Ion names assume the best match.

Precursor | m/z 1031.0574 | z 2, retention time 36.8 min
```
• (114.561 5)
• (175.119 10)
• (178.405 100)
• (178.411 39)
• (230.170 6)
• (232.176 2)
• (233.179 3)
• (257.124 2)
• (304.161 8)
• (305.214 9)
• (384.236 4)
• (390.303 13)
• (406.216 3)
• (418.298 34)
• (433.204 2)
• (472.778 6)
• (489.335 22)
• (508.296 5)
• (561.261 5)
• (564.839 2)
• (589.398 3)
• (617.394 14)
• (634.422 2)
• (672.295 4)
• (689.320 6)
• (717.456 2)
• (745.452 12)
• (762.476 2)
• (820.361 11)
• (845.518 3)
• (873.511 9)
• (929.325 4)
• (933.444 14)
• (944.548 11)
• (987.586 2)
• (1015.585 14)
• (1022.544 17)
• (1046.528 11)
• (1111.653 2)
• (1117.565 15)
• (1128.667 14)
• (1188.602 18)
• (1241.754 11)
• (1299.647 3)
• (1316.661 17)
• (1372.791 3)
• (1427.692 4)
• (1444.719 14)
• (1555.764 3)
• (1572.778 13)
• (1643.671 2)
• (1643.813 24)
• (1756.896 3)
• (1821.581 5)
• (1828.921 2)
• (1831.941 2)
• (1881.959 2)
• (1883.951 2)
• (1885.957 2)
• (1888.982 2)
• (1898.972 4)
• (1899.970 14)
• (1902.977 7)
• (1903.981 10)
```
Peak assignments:
mz,ion
175.12,y1+
257.12,internal QQ
304.16,y2+
305.21,intact tag
390.30,a1+
418.30,b1+
433.20,y3+
489.34,b2+
561.26,y4+
589.40,a3+
617.39,b3+
672.30,y5-NH3+
689.32,y5+
717.46,a4+
745.45,b4+
820.36,y6+
845.52,a5+
873.51,b5+
933.44,y7+
944.55,b6+
987.59,a7+
1015.59,b7+
1022.54,prec-NH3++
1046.53,y8+
1117.57,y9+
1128.67,b8+
1188.60,y10+
1241.75,b9+
1316.66,y11+
1372.79,b10+
1427.69,y12-NH3+
1444.72,y12+
1555.76,y13-NH3+
1572.78,y13+
1643.81,y14+
Sequence: (+304.21)-LAQQQAALLMQQEER, 99%
PTMs: a TMTpro tag on the N-terminus | Calculated monoisotopic mass: 2060.1009 Da | Error: -0.3 ppm | Explained intensity: 60% | Backbone bonds with an ion: 14 of 14 | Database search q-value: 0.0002 | Protein's organism: Homo sapiens | Observed mass: 2060.100 Da | Residues the ladder does not order: none

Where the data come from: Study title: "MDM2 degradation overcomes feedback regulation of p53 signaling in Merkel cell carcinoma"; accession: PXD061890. The sample was taken from Homo sapiens. The enzyme used for digestion was trypsin. Fragmentation: HCD; instrument: Orbitrap Fusion Lumos.